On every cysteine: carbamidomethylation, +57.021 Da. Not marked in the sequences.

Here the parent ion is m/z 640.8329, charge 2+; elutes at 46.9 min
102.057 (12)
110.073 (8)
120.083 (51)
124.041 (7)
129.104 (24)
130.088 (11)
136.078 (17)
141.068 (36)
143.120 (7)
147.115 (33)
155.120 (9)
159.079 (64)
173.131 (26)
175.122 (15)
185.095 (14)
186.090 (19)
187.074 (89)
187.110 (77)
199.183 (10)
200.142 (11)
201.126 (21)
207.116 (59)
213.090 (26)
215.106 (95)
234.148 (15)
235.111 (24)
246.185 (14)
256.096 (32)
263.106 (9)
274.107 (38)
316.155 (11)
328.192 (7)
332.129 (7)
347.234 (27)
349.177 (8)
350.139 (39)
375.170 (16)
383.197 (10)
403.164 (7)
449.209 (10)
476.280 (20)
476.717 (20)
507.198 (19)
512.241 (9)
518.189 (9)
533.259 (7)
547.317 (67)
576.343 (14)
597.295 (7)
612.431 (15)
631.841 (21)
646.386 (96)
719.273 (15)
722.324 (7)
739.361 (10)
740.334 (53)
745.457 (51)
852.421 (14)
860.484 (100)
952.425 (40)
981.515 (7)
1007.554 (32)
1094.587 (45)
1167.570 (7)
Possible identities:
* GESFDVVAETVK, probability 99%
Modifications: none
Molecular formula: C56H89N13O21
Calculated mass: 1279.6296 Da
Mass error: +16.9 ppm
Share of listed intensity explained: 69%
Protein's organism: Brochothrix thermosphacta
Stretches of unproven order: G1-E2
Peak assignments:
102.057 (12) = E immonium
110.073 (8) = n/a
120.083 (51) = F immonium
124.041 (7) = n/a
129.104 (24) = y1-H2O
130.088 (11) = y1-NH3
136.078 (17) = n/a
141.068 (36) = n/a
143.120 (7) = n/a
147.115 (33) = y1
155.120 (9) = n/a
159.079 (64) = a2
173.131 (26) = int TV-CO
175.122 (15) = n/a
185.095 (14) = n/a
186.090 (19) = n/a
187.074 (89) = b2
187.110 (77) = int DV-CO
199.183 (10) = n/a
200.142 (11) = n/a
201.126 (21) = int TV
207.116 (59) = int SF-CO
213.090 (26) = n/a
215.106 (95) = int DV
234.148 (15) = n/a
235.111 (24) = int SF
246.185 (14) = y2
256.096 (32) = b3-H2O
263.106 (9) = int FD
274.107 (38) = b3
316.155 (11) = n/a
328.192 (7) = n/a
332.129 (7) = int SFD-H2O
347.234 (27) = y3
349.177 (8) = n/a
350.139 (39) = int SFD
375.170 (16) = n/a
383.197 (10) = n/a
403.164 (7) = b4-H2O
449.209 (10) = int SFDV
476.280 (20) = y4
476.717 (20) = n/a
507.198 (19) = n/a
512.241 (9) = n/a
518.189 (9) = n/a
533.259 (7) = n/a
547.317 (67) = y5
576.343 (14) = n/a
597.295 (7) = n/a
612.431 (15) = n/a
631.841 (21) = n/a
646.386 (96) = y6
719.273 (15) = n/a
722.324 (7) = n/a
739.361 (10) = n/a
740.334 (53) = n/a
745.457 (51) = y7
852.421 (14) = n/a
860.484 (100) = y8
952.425 (40) = n/a
981.515 (7) = n/a
1007.554 (32) = y9
1094.587 (45) = y10
1167.570 (7) = n/a

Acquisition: Recorded for this sample: material: bacterial cells; medium: meat simulation medium; time: exponential growth phase. Enzyme used for proteolysis: trypsin. The peptide ions were fragmented by HCD; the mass spectrometer was Q Exactive HF-X.